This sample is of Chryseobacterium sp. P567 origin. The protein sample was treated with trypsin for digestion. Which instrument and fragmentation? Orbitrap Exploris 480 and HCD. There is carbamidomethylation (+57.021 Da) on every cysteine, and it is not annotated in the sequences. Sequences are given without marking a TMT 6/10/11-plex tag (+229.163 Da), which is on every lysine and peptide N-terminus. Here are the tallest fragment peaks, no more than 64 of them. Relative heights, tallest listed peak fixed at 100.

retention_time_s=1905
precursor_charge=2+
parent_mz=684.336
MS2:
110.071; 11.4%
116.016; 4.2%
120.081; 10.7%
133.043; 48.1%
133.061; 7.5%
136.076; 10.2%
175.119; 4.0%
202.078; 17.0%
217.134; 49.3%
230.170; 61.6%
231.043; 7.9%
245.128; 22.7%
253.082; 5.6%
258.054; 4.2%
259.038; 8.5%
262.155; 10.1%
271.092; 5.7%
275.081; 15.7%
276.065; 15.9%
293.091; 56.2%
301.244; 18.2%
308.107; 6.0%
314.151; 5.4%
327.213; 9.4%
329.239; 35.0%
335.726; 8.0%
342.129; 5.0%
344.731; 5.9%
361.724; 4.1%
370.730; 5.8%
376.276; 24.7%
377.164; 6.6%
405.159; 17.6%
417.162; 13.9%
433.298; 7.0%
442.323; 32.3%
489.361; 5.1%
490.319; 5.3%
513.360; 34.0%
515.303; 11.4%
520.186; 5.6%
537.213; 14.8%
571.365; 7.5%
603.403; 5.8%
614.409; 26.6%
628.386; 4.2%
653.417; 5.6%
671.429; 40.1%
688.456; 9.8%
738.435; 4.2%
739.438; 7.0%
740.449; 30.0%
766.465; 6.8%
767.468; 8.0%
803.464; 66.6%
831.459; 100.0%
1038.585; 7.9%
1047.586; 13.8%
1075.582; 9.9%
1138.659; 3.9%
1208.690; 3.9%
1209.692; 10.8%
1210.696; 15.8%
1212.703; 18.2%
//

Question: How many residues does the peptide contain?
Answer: Number of residues: 10.

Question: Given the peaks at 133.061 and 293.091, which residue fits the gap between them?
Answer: Peak-to-peak difference 160.030; matches cysteine (C) with carbamidomethylation, residue mass 160.031.

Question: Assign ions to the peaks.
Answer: 831.459: b6, 803.464: a6, 230.170: whole tag, 293.091: y2, 133.043: imm(C(cam)), 671.429: b5, 329.239: b1, 513.360: b3, 442.323: b2, 614.409: b4, 301.244: a1, 405.159: CPF internal, 276.065: y2-NH3, 275.081: y2-H2O, 537.213: y4, 1047.586: a8, 120.081: imm(F), 1075.582: b8, 133.061: y1, 653.417: b5-H2O, 520.186: y4-NH3

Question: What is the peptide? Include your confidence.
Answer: VIATGCPFCN, probability 99%

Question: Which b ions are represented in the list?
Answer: b1, b2, b3, b4, b5, b6 and b8.

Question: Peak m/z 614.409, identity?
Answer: Peak m/z 614.409 -> b4: the first 4 residues (VIAT), charge 1+.

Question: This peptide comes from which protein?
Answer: (Fe-S)-binding protein (EG352_13750, A0A1Z3W5K4, Chryseobacterium indologenes), residues 221 to 230; number of other genes with the same peptide: 5.

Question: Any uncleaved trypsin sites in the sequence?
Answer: It has none.